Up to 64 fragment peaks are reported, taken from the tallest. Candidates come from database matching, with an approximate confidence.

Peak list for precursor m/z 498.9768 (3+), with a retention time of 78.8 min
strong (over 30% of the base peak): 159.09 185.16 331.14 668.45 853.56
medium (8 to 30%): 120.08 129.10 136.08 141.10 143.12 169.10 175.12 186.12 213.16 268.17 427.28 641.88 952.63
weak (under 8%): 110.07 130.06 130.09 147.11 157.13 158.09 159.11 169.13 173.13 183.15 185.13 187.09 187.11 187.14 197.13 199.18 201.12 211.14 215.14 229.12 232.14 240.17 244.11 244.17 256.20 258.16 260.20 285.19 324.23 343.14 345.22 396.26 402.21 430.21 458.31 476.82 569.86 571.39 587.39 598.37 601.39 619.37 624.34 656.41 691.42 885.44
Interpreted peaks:
y1 +R 175.12
y2 +G 232.14
y3 +I 345.22
y4 +I 458.31
y5 +I 571.39
y6 +P 668.45
y7 +K(+57.02) 853.56
y7²⁺ 427.28
y8 +V 952.63
y8²⁺ 476.82
y9²⁺ +W 569.86
y10²⁺ +G 598.37
y11²⁺ +S 641.88
y12²⁺ +V 691.42
b2 +LV 213.16
y1-NH3 158.09
a2 185.16
internal-VS-CO 159.11
internal-VS-H2O 169.10
internal-PI-CO 183.15
internal-VS 187.11
internal-PI 211.14
internal-GW 244.11
internal-VK(+57.02) 285.19
internal-PII 324.23
internal-SGW 331.14
internal-K(+57.02)PI 396.26
internal-VSGW 430.21
imm(W) 159.09
Peptide matches:
1. LVSGWVK(+57.02)PIIIGR: 90%
PTMs: carbamidomethylation on K7 | Elemental formula: C71H119N19O16 | Theoretical neutral mass: 1493.9082 Da | Precursor mass error: +0.2 ppm | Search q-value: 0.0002 | From protein: Isocitrate dehydrogenase [NADP] cytoplasmic (IDH1, O75874) | Protein positions: 120-132 | Taxon: Homo sapiens | Precursor neutral mass: 1493.909 Da

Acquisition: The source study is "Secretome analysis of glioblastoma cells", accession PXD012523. Sample origin: Homo sapiens. Conditions of this sample: strain: LN308 glioblastoma cell line; material: conditioned medium (secretome); medium: serum-free DMEM; extract: ethanol-precipitated proteins, tryptic digest. The protease here was trypsin. Run on Q Exactive, fragmented with HCD.